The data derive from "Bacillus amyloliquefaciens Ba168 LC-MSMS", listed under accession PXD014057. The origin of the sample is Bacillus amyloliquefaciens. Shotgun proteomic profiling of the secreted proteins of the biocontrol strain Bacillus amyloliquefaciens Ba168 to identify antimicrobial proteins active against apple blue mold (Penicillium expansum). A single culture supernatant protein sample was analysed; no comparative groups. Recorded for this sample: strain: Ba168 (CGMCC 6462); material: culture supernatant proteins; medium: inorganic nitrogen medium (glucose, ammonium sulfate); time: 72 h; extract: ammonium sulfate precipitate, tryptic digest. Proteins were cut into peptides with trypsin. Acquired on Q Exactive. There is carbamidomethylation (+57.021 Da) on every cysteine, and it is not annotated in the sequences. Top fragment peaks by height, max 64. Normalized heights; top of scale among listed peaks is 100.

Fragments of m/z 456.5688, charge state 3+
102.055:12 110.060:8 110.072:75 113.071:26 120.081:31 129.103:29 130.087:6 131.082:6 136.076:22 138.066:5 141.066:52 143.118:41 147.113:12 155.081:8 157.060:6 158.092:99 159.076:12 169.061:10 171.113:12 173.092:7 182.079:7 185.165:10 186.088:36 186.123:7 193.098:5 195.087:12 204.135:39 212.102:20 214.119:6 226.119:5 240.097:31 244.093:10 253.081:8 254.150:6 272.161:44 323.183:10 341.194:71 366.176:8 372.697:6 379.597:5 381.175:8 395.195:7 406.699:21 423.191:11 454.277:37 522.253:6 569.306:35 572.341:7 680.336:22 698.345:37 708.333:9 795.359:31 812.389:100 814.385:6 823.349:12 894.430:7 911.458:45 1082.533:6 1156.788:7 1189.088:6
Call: NATGLVNEDLHGK (prob. 99%)
Modified residues: none
Monoisotopic mass: 1366.6841 Da
Precursor error: +0.3 ppm
Cleavages seen: 9 of 12
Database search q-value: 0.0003
Ions assigned: E immonium (102.06), H immonium (110.07), y1-H2O (129.10), y1-NH3 (130.09), int(TG-CO) (131.08), int(TG-H2O) (141.07), int(GL-CO) (143.12), y1 (147.11), int(AT-H2O) (155.08), a2 (158.09), int(TG) (159.08), b2-NH3 (169.06), int(GL) (171.11), int(AT) (173.09), b2 (186.09), y2-H2O (186.12), int(HG) (195.09), y2 (204.14), int(VN) (214.12), int(NE) (244.09), int(TGL-H2O) (254.15), int(TGL) (272.16), y3-H2O (323.18), y3 (341.19), int(DLH) (366.18), y7 2+ (406.70), y4 (454.28), y5 (569.31), y6-H2O (680.34), y6 (698.35), y7-NH3 (795.36), y7 (812.39), y8-NH3 (894.43), y8 (911.46)